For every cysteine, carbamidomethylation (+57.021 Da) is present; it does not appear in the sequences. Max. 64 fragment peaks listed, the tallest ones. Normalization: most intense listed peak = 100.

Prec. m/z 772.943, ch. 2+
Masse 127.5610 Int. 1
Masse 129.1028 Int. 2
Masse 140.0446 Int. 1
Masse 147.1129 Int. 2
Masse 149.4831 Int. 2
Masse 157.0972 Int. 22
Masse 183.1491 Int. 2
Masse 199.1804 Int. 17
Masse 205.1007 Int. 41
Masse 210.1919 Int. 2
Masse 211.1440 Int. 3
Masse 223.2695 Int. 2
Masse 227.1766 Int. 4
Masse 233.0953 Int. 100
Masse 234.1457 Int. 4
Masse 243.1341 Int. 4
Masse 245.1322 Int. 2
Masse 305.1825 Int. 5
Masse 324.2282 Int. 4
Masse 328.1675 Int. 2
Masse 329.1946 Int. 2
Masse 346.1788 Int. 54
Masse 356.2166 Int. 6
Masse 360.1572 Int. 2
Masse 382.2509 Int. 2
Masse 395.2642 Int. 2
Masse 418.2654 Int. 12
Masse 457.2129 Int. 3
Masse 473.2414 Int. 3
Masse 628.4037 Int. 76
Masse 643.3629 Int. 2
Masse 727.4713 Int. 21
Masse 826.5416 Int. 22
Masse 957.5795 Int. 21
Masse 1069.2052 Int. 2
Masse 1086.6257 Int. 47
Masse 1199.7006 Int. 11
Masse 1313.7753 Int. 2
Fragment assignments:
147.1129	y1
234.1457	y2
305.1825	y3
418.2654	y4
628.4037	y6
727.4713	y7
826.5416	y8
957.5795	y9
1086.6257	y10
1199.7006	y11
233.0953	b2
346.1788	b3
129.1028	y1-H2O
328.1675	b3-H2O
205.1007	a2
183.1491	int PI-CO
199.1804	int LI-CO
211.1440	int PI
227.1766	int LI
243.1341	int IE
245.1322	int ML
324.2282	int PIL
356.2166	int LIE
360.1572	int EMV
395.2642	int PILA
473.2414	int IEMV
Peptide call: TMLIEMVVPILASK
Chance of being right: 0.99
Competing matches: -
PTMs: none
Elemental formula: C70H125N15O19S2
Share of listed intensity explained: 92%
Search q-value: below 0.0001
Protein match: Urease accessory protein UreG (ureG, A0A060HK87)

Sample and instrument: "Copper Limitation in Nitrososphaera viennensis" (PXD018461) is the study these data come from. Derived from Nitrososphaera viennensis EN76. Sample details: strain: EN76; material: cells; treatment: copper limitation (TETA chelator); time: 13 days; extract: TRIzol protein extract. Proteolysis: trypsin. Run on Q Exactive Plus. Fragment m/z values are singly charged equivalents where a charge could be assigned, and as recorded otherwise.